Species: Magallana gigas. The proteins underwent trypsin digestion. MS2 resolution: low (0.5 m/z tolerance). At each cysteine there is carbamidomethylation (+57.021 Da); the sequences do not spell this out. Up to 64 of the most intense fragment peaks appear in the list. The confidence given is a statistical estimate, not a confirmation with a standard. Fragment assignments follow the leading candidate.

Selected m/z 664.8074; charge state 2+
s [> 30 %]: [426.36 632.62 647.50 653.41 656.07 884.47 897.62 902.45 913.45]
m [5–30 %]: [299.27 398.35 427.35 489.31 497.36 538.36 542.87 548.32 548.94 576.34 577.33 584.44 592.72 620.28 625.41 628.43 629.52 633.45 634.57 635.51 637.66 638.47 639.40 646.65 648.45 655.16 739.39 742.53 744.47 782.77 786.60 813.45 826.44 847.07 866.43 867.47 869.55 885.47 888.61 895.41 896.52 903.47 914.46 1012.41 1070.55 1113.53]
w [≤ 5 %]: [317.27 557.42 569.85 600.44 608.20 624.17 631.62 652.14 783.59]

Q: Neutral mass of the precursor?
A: In daltons, 1327.600, from (m/z − 1.00728) × 2.

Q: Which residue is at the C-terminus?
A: R = arginine.

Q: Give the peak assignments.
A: 489.31: y4+ | 576.34: y5+ +S | 739.39: y6+ +Y | 826.44: y7+ +S | 913.45: y8+ +S | 1012.41: y9+ +V | 1113.53: y10+ +T | 557.42: y10++ | 317.27: b3+ +TNT | 895.41: y8-H2O+ | 548.32: y10-H2O++ | 299.27: b3-H2O+ | 398.35: b4-H2O+ | 656.07: precursor-H2O++ | 577.33: y5+ isotope | 914.46: y8+ isotope

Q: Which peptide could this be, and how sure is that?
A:
1) TNTVSSYSEANR | 0.99

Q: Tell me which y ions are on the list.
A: y4, y5, y6, y7, y8, y9 and y10.